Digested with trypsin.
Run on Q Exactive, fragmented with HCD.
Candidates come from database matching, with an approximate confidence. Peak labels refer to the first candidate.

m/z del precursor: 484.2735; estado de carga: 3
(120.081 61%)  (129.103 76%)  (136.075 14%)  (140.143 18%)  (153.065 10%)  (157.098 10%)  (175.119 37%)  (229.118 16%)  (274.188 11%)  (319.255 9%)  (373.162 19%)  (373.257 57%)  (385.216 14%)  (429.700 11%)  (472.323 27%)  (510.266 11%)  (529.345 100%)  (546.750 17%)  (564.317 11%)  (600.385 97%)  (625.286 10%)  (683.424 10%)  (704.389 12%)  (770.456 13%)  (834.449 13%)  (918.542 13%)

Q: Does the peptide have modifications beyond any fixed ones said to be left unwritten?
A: Yep: oxidation on M7.

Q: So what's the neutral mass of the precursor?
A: Neutral mass: 1449.799 Da; formula: (m/z − 1.00728) × 3.

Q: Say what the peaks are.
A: 529.345 y5; 600.385 y6; 129.103 internal GV-CO; 120.081 Imm-F; 373.257 y3; 175.119 y1; 472.323 y4; 229.118 internal EV; 770.456 y8-CH4SO; 834.449 y8; 704.389 b6; 274.188 y2; 683.424 y7-CH4SO; 157.098 internal GV

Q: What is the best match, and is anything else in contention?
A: LKEVFSM(+15.99)AGVVVR (98%)

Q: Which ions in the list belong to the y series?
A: y1, y2, y3, y4, y5, y6 and y8.

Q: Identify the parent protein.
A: Heterogeneous nuclear ribonucleoprotein M (HNRNPM, P52272), residues 220 to 232.

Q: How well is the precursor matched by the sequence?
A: The calculated m/z is 484.2744, so the error is -1.9 ppm.

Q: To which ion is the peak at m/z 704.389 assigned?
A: The signal at m/z 704.389 corresponds to b6, namely the first 6 residues (LKEVFS), charge 1+.